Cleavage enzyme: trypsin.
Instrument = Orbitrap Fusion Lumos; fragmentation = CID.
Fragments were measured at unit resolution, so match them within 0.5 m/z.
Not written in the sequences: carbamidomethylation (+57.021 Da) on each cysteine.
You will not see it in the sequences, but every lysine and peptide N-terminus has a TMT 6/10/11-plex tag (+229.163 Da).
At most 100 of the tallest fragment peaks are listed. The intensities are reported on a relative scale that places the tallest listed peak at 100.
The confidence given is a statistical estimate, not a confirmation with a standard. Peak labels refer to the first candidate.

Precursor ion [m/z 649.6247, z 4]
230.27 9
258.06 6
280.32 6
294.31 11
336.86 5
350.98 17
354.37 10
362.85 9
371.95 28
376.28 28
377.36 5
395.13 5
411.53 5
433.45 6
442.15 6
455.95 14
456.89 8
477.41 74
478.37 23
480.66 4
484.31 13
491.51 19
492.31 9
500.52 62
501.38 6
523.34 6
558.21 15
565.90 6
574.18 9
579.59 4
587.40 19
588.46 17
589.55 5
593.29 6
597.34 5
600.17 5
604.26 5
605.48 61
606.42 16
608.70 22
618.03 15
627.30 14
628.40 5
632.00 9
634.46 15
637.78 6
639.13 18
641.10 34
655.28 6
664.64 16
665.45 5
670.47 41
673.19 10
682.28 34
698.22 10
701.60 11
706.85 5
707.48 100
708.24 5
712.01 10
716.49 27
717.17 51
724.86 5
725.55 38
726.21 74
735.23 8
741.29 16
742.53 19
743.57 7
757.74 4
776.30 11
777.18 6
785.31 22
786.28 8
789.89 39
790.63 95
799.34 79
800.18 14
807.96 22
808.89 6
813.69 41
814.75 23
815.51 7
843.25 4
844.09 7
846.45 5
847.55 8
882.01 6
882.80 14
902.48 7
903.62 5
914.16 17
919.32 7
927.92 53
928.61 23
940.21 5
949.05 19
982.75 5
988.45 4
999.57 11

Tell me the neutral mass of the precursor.
Evaluating 4 × (m/z − 1.00728) gives 2594.470 Da.

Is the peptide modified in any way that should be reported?
No, none to report.

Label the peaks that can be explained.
{"376.28": "y1 +K", "477.41": "y2 +T", "605.48": "y3 +Q", "742.53": "y4 +H", "371.95": "y4^2+", "902.48": "y5 +C", "999.57": "y6 +P", "500.52": "y6^2+", "670.47": "y15^3+", "350.98": "b2^2+ +KL", "455.95": "b4^2+ +PL", "558.21": "b6^2+ +GF", "682.28": "b8^2+ +TF", "725.55": "b9^2+ +S", "799.34": "b10^2+ +F", "847.55": "b11^2+ +P", "927.92": "b12^2+ +C", "707.48": "b14^3+ +HQ", "673.19": "b8-18^2+", "587.40": "b1 or y3-18", "608.70": "b7^2+ or y8-18^2+", "377.36": "y1 isotope", "478.37": "y2 isotope", "606.42": "y3 isotope", "743.57": "y4 isotope", "903.62": "y5 isotope"}

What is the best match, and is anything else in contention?
* KLPLGFTFSFPCHQTK, probability 0.99

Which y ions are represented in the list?
y1, y2, y3, y4, y5, y6 and y15.